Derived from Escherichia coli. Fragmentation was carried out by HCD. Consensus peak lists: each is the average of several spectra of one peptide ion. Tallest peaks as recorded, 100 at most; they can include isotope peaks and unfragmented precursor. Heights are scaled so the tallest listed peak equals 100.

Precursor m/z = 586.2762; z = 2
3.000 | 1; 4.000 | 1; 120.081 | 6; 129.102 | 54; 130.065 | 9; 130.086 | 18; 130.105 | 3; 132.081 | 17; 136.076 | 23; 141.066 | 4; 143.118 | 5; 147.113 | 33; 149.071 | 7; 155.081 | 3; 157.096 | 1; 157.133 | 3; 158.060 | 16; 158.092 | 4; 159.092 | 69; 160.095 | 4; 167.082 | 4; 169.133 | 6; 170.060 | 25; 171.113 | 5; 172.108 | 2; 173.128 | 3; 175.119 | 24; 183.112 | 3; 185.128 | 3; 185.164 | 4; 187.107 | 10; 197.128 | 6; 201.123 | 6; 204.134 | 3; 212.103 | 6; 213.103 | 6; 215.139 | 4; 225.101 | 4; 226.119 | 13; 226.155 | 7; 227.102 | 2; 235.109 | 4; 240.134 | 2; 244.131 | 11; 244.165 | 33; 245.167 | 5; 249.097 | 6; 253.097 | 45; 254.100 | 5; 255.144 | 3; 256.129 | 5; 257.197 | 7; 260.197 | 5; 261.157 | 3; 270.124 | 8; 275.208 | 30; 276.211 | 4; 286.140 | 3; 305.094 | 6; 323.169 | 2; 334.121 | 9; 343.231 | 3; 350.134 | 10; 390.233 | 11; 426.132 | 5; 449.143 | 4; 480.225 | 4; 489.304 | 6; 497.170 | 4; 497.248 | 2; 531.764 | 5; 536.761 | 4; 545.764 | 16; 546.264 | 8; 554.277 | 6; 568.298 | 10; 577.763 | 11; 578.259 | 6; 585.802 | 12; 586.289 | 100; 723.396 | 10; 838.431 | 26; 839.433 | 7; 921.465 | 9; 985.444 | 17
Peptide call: WM[+15.9949]DYAVDKK
Confidence: almost certain, 99%
PTMs: oxidation on M2; Formula: C53H78N12O16S; Calculated monoisotopic mass: 1170.5379 Da; Bonds covered: 7 of 8; Residues whose order the peaks leave open: Y4-A5
Peak assignments:
129.10  y_1-H2O
130.09  y_1-NH3
130.11  y_1-H2O+i
136.08  imm. Y
147.11  y_1
159.09  imm. W
160.10  imm. W+i
257.20  y_2-H2O
270.12  b_2-CH4SO
275.21  y_2
276.21  y_2+i
286.14  internal-AVD
334.12  b_2
350.13  internal-DYA
390.23  y_3
426.13  internal-M[+15.9949]DY
449.14  b_3
489.30  y_4
497.17  internal-M[+15.9949]DYA
554.28  precursor-CH4SO^2
577.76  precursor-NH3^2
578.26  precursor-NH3^2+i
723.40  y_6
838.43  y_7
839.43  y_7+i
921.47  y_8-CH4SO
985.44  y_8